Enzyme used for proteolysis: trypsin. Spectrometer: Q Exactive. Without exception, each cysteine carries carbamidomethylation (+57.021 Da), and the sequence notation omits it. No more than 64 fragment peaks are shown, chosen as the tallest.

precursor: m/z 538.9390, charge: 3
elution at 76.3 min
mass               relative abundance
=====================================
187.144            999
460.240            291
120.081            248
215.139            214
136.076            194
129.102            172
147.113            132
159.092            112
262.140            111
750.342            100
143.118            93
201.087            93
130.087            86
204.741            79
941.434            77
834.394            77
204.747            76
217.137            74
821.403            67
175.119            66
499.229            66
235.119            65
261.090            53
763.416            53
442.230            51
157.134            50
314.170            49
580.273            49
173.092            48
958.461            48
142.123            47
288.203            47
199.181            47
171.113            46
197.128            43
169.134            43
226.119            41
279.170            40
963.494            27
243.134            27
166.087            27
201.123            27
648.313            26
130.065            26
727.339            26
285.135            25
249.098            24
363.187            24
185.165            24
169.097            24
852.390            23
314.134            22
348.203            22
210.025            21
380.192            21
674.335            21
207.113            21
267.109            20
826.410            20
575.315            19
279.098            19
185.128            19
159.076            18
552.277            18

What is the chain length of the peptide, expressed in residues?
The peptide is 14 residues long.

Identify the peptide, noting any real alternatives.
TLAEIEHFVDPTDK
Conf.: confident

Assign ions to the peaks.
187.144 [a2] | 460.240 [y4] | 120.081 [F immonium] | 215.139 [b2] | 129.102 [y1-18] | 147.113 [y1] | 262.140 [y2] | 201.087 [int AE] | 130.087 [y1-17] | 941.434 [y8-17] | 821.403 [y7] | 499.229 [int HFVD] | 442.230 [y4-18] | 157.134 [int LA-28] | 314.170 [int LAE] | 173.092 [y3-18^2] | 958.461 [y8] | 197.128 [b2-18] | 243.134 [int EI] | 285.135 [int HF] | 249.098 [int EH-18] | 363.187 [y3] | 314.134 [int DPT] | 380.192 [int IEH] | 674.335 [y6] | 267.109 [int EH] | 185.128 [int LA]

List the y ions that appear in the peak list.
y1, y2, y3, y4, y6, y7 and y8.

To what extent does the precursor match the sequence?
Compared with the calculated m/z (538.9385), the error amounts to +0.9 ppm.